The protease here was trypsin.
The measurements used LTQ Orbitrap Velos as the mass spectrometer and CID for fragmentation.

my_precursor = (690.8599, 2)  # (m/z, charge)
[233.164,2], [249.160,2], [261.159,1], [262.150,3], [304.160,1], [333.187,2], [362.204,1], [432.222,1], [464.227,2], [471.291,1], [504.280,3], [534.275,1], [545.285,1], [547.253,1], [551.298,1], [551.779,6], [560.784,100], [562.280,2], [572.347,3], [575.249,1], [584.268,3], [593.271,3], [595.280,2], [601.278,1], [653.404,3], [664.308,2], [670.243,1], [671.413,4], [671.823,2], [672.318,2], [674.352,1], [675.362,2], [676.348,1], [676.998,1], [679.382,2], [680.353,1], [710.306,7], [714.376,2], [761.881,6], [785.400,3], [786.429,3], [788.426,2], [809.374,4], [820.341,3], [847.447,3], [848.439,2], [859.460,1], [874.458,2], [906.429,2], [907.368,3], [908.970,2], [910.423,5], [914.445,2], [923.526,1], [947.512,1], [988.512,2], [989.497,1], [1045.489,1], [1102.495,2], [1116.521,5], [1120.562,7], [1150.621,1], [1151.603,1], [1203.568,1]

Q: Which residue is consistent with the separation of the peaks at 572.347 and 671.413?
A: Measured gap 99.066 versus residue mass 99.068: a match to valine (V).

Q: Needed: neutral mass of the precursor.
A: A neutral mass of 1379.705 Da follows from (m/z − 1.00728) × 2.

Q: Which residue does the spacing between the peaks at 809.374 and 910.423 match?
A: Taking the difference yields 101.049, in agreement with threonine (T), residue mass 101.048.

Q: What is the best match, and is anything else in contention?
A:
1. FLPLTVDYQER 0.99

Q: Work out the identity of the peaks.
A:
ion	m/z
a2	233.164
b2	261.159
y2	304.160
y3	432.222
b4	471.291
y9-H2O^2	551.779
y9^2	560.784
b5	572.347
y4	595.280
b6-H2O	653.404
b6	671.413
y5	710.306
b7	786.429
y6	809.374
y7	910.423
y9	1120.562

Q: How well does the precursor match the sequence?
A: Expected m/z 690.8615; deviation -2.4 ppm.

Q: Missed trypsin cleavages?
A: No site was missed.